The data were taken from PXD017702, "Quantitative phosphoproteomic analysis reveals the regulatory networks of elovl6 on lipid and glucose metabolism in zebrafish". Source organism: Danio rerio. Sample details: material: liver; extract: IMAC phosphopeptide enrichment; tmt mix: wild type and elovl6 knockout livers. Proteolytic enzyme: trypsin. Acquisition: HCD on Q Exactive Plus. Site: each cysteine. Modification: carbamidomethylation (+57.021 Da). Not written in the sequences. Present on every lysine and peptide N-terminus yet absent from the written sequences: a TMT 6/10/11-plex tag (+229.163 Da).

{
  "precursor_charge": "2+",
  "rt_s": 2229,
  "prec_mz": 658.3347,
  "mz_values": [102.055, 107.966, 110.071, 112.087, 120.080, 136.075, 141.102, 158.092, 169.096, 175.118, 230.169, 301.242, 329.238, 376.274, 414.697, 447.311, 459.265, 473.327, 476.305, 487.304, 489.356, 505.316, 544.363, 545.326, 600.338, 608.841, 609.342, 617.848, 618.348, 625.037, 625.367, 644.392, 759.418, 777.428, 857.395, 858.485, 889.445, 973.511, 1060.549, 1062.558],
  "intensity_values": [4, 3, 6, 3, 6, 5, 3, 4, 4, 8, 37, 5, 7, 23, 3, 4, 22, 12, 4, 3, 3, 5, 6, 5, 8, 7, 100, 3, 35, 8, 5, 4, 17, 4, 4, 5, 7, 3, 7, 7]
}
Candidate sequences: {"VFS[Phospho]VDVQGR": "high"}
Mods: phosphorylation on S3
Mass error: +0.9 ppm
Matched intensity: 58%
Bond coverage: 4 of 8
Residues whose order the peaks leave open: S3-D5, V6-G8
Marked peaks:
112.087,imm R-NH3
120.080,imm F
158.092,y1-NH3
175.118,y1
230.169,intact tag
301.242,a1
329.238,b1
459.265,y4
476.305,b2
545.326,b3-H3PO4
609.342,p-H3PO4^2
644.392,b4-H3PO4
759.418,b5-H3PO4
857.395,b5
858.485,b6-H3PO4
889.445,y8-H3PO4